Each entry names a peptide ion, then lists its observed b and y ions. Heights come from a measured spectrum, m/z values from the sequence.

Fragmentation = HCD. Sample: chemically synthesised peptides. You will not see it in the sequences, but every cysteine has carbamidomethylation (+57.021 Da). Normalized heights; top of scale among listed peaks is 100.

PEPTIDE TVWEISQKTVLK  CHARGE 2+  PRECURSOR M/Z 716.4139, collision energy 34
147.11=37.0 [y1]
201.12=51.0 [b2]
260.20=29.0 [y2]
359.27=8.0 [y3]
387.20=18.0 [b3]
458.79=10.0 [y8^2]
460.31=23.0 [y4]
516.25=40.0 [b4]
523.32=9.0 [y9^2]
588.41=18.0 [y5]
616.36=79.0 [y10^2]
629.33=3.0 [b5]
665.89=4.0 [y11^2]
803.50=100.0 [y7]
916.58=82.0 [y8]
972.51=19.0 [b8]
1045.63=66.0 [y9]
1172.63=5.0 [b10]
1231.70=71.0 [y10]
1285.72=3.0 [b11]

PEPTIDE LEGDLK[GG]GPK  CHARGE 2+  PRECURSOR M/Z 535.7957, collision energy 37
147.11=6.0 [y1]
243.13=26.0 [b2]
244.17=12.0 [y2]
301.19=51.0 [y3]
415.18=4.0 [b4]
528.27=8.0 [b5]
543.32=23.0 [y4]
656.41=27.0 [y5]
771.44=13.0 [y6]
828.46=100.0 [y7]
957.50=42.0 [y8]

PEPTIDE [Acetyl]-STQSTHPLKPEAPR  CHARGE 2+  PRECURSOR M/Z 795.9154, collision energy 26
175.12=2.0 [y1]
272.17=8.0 [y2]
343.21=20.0 [y3]
359.16=5.0 [b3]
446.19=4.0 [b4]
454.27=2.0 [y8^2]
522.80=14.0 [y9^2]
547.24=1.0 [b5]
569.30=66.0 [y5]
573.32=5.0 [y10^2]
616.84=10.0 [y11^2]
680.87=5.0 [y12^2]
684.29=37.0 [b6]
697.40=12.0 [y6]
731.39=7.0 [y13^2]
781.35=1.0 [b7]
810.48=4.0 [y7]
894.43=8.0 [b8]
907.54=100.0 [y8]
1022.53=29.0 [b9]
1044.59=14.0 [y9]
1145.64=6.0 [y10]
1232.67=6.0 [y11]
1248.62=9.0 [b11]
1319.66=3.0 [b12]

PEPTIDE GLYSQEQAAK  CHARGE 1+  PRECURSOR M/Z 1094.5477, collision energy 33
147.11=12.0 [y1]
171.11=9.0 [b2]
218.15=21.0 [y2]
289.19=42.0 [y3]
334.18=41.0 [b3]
417.25=94.0 [y4]
421.21=35.0 [b4]
546.29=100.0 [y5]
549.27=24.0 [b5]
674.35=36.0 [y6]
678.31=53.0 [b6]
761.38=85.0 [y7]
806.37=20.0 [b7]
877.41=38.0 [b8]
924.44=51.0 [y8]
948.44=19.0 [b9]

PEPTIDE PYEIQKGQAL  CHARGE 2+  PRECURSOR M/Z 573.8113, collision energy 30
132.10=16.7 [y1]
203.14=29.2 [y2]
261.12=97.2 [b2]
331.20=5.6 [y3]
390.17=100.0 [b3]
472.75=16.7 [b8^2]
503.25=26.4 [b4]
508.26=31.9 [b9^2]
516.31=51.4 [y5]
525.28=16.7 [y9^2]
644.37=52.8 [y6]
757.46=44.4 [y7]
759.40=8.3 [b6]
886.50=79.2 [y8]
944.48=12.5 [b8]
1015.52=8.3 [b9]
1049.56=48.6 [y9]

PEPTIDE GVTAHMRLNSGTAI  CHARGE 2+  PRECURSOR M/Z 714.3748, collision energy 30
132.10=8.0 [y1]
203.14=26.0 [y2]
258.14=23.0 [b3]
466.24=13.0 [b5]
534.27=18.0 [b10^2]
550.29=21.0 [y10^2]
562.79=21.0 [b11^2]
613.31=100.0 [b12^2]
636.33=30.0 [y12^2]
648.83=75.0 [b13^2]
831.47=23.0 [y8]
962.51=48.0 [y9]
980.51=15.0 [b9]
1099.57=44.0 [y10]
1124.56=14.0 [b11]
1170.60=14.0 [y11]
1271.65=17.0 [y12]
1296.65=11.0 [b13]

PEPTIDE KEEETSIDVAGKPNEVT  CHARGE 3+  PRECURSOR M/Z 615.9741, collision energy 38
120.07=100.0 [y1]
219.13=13.0 [y2]
258.14=12.0 [b2]
348.18=1.0 [y3]
387.19=14.0 [b3]
466.71=3.0 [b8^2]
516.23=15.0 [b4]
559.27=32.0 [y5]
580.28=9.0 [b11^2]
617.28=17.0 [b5]
704.31=47.0 [b6]
744.39=18.0 [y7]
749.87=1.0 [b14^2]
814.39=2.0 [b15^2]
815.43=17.0 [y8]
817.39=19.0 [b7]
932.42=75.0 [b8]
1029.52=3.0 [y10]
1031.49=12.0 [b9]
1102.53=6.0 [b10]
1159.55=5.0 [b11]

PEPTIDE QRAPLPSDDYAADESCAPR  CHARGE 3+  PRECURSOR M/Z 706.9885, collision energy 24
175.12=1.0 [y1]
272.17=19.0 [y2]
285.17=2.0 [b2]
295.64=2.0 [y5^2]
332.20=5.0 [b6^2]
343.21=14.0 [y3]
356.20=2.0 [b3]
375.72=1.0 [b7^2]
417.67=2.0 [y7^2]
433.23=2.0 [b8^2]
453.19=7.0 [y8^2]
488.71=8.0 [y9^2]
490.74=31.0 [b9^2]
503.24=19.0 [y4]
566.34=76.0 [b5]
570.24=7.0 [y10^2]
572.28=46.0 [b10^2]
590.27=37.0 [y5]
607.79=65.0 [b11^2]
643.31=31.0 [b12^2]
700.83=15.0 [b13^2]
719.31=32.0 [y6]
750.43=5.0 [b7]
765.35=14.0 [b14^2]
777.31=33.0 [y14^2]
808.86=6.0 [b15^2]
834.34=81.0 [y7]
865.45=7.0 [b8]
888.88=2.0 [b16^2]
905.38=100.0 [y8]
924.40=5.0 [b17^2]
976.42=57.0 [y9]
980.48=40.0 [b9]
1139.48=9.0 [y10]
1143.54=13.0 [b10]
1214.58=11.0 [b11]
1254.51=2.0 [y11]
1285.62=2.0 [b12]
1456.56=2.0 [y13]

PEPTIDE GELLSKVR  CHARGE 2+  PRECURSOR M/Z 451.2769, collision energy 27
175.12=20.0 [y1]
187.07=42.0 [b2]
245.16=2.0 [y4^2]
274.19=7.0 [y2]
300.16=56.0 [b3]
301.70=13.0 [y5^2]
358.24=74.0 [y6^2]
402.28=11.0 [y3]
413.24=5.0 [b4]
422.77=9.0 [y7^2]
489.31=100.0 [y4]
500.27=2.0 [b5]
602.40=95.0 [y5]
715.48=46.0 [y6]
727.43=3.0 [b7]

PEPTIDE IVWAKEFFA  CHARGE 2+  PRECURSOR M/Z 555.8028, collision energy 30
213.16=67.0 [b2]
237.12=18.0 [y2]
384.19=1.0 [y3]
399.24=8.0 [b3]
449.73=9.0 [y7^2]
470.28=5.0 [b4]
499.26=3.0 [y8^2]
513.23=2.0 [y4]
641.33=30.0 [y5]
712.37=38.0 [y6]
727.41=6.0 [b6]
874.48=15.0 [b7]
898.45=100.0 [y7]
997.51=8.0 [y8]
1021.55=2.0 [b8]

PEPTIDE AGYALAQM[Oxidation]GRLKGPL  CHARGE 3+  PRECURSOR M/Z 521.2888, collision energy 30
129.07=7.0 [b2]
132.10=23.0 [y1]
229.15=17.0 [y2]
286.18=20.0 [y3]
292.13=44.0 [b3]
363.17=16.0 [b4]
414.27=3.0 [y4]
444.26=6.0 [y8^2]
508.29=18.0 [y9^2]
543.81=84.0 [y10^2]
600.35=100.0 [y11^2]
635.87=84.0 [y12^2]
638.85=2.0 [b12^2]
717.40=13.0 [y13^2]
740.48=7.0 [y7]
745.91=17.0 [y14^2]
887.51=6.0 [y8]
1015.57=3.0 [y9]
1086.61=4.0 [y10]

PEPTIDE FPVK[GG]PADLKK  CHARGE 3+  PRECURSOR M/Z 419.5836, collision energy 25
147.11=8.0 [y1]
194.65=8.0 [y3^2]
245.13=8.0 [b2]
275.21=4.0 [y2]
293.67=7.0 [b4^2]
336.21=8.0 [y6^2]
344.20=3.0 [b3]
377.72=2.0 [b6^2]
388.29=12.0 [y3]
435.23=2.0 [b7^2]
457.28=15.0 [y7^2]
503.32=11.0 [y4]
506.81=27.0 [y8^2]
555.34=100.0 [y9^2]
574.36=8.0 [y5]
586.33=7.0 [b4]
671.41=41.0 [y6]
869.45=3.0 [b7]
913.55=5.0 [y7]
982.54=1.0 [b8]